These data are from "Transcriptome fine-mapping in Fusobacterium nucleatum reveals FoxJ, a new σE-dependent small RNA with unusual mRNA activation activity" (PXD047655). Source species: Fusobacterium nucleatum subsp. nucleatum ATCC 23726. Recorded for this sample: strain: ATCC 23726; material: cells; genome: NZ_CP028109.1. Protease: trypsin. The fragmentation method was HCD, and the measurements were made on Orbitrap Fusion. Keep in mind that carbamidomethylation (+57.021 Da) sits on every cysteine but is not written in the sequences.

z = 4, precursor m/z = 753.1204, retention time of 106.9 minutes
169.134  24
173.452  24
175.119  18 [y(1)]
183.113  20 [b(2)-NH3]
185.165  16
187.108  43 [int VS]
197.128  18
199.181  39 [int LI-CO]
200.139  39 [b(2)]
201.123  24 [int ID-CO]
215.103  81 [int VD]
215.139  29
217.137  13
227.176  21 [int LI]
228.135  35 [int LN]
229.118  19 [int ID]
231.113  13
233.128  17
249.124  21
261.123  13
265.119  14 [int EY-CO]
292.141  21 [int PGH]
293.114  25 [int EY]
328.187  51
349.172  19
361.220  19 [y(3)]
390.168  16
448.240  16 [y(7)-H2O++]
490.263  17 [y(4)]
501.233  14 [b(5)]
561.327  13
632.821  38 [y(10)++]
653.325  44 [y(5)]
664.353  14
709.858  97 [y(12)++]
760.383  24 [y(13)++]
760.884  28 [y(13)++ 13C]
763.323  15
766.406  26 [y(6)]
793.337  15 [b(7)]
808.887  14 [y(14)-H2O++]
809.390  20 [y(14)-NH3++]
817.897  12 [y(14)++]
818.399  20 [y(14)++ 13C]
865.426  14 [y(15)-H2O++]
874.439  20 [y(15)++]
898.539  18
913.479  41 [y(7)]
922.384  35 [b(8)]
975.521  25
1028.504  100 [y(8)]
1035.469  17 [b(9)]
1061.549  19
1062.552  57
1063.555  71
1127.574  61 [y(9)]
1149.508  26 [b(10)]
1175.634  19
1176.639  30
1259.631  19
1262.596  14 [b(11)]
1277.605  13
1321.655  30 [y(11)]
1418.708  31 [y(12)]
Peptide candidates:
  AKN(deam)GEEYELNLIDTPGHVDFIYEVSR (0.95)
Mods: deamidation on N3; Theoretical neutral mass: 3008.4403 Da; Precursor mass error: +4.0 ppm; Intensity explained: 67%; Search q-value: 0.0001; Protein: Elongation factor 4 (lepA, Q8RFD1); Location: 71-96; Protein's organism: Fusobacterium nucleatum; Observed mass: 3008.452 Da